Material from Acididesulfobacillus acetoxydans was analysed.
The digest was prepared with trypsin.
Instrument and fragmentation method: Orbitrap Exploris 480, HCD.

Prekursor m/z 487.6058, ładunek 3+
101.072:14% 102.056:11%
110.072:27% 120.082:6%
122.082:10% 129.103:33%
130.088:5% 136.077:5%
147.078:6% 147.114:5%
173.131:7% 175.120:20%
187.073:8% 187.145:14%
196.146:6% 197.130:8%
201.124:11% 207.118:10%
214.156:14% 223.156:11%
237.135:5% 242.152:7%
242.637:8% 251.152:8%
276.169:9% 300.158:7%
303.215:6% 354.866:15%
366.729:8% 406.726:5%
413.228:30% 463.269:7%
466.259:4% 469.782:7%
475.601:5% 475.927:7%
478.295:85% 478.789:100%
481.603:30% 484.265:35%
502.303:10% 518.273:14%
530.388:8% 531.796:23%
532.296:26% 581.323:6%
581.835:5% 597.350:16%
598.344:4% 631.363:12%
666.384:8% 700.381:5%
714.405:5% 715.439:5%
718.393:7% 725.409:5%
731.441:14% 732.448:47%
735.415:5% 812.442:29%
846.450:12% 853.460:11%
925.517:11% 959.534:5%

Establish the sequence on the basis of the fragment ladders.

At charge 3+, a precursor m/z of 487.6058 gives a neutral mass of 1459.796 Da.

y series, C-terminal residue first, counted from water plus a proton (19.018):
y1 175.120: +156.102 = R
y2 276.169: +101.049 = T
y3 413.228: +137.059 = H
y4 484.265: +71.037 = A
y5 597.350: +113.085 = L/I
y6 725.409: +128.059 = Q
y7 812.442: +87.033 = S
y8 925.517: +113.075 = L/I
Last y -> MH+ (whole peptide): 535.29 = residues left unassigned

We read the b series from the N-terminus, starting from a proton (1.007):
b ion 187.073: +186.066 = a gap, perhaps W, or A + D, or E + G
b ion 300.158: +113.085 = L/I

b 300.158 plus y 925.517 differs from the neutral mass plus two protons by 236.14 = a gap, perhaps H + V

So far the sequence reads [186.066]L[236.14]LSQLAHTR, with masses in place of the unread parts. L = Leu or Ile.

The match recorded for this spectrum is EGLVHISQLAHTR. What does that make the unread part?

Gap 186.066 -> EG (186.064)
Gap 236.14 -> VH (236.127)
Its calculated mass is 1459.790 Da, and the precursor gives 1459.796.

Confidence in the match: near certain, 99%
Marked peaks: y4 (484.265) | y3 (413.228) | p-H2O+++ (481.603) | y7 (812.442) | immonium H (110.072) | y9++ M+1 (532.296) | y9++ (531.796) | y1 (175.120) | y5 (597.350) | b5-H2O (518.273) | immonium Q (101.072) | b8-H2O (846.450) | b6-H2O (631.363) | a1 (102.056) | y8 (925.517) | y3++ (207.118) | y2 (276.169) | y12++ (666.384) | y4++ (242.637) | b2 (187.073) | b7-H2O (718.393) | y8++ (463.269) | b3 (300.158) | y7++ (406.726) | y6 (725.409) | b9-H2O (959.534) | y4-H2O (466.259)